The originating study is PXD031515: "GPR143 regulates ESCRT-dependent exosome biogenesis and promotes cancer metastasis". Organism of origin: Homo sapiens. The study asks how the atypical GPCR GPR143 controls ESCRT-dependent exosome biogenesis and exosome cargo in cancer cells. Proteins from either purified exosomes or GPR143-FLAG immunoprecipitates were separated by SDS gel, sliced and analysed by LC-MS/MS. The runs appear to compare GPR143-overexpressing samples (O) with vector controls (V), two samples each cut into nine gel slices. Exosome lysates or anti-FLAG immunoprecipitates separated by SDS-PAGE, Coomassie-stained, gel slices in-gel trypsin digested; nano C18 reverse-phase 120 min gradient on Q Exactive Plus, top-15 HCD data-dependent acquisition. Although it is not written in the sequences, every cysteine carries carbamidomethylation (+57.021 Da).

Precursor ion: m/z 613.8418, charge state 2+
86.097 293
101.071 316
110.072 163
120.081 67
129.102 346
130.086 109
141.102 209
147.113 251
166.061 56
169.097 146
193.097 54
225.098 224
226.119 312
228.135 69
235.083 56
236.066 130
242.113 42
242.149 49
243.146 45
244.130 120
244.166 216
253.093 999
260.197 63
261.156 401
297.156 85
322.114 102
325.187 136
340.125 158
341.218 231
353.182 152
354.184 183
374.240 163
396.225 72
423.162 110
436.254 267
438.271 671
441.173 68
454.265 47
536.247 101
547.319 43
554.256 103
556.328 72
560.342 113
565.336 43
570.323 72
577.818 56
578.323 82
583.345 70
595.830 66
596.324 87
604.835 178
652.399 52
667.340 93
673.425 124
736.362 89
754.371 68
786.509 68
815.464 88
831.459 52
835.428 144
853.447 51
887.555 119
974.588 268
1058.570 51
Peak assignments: nothing assigned
First choice: unassigned
Precursor neutral mass: 1225.669 Da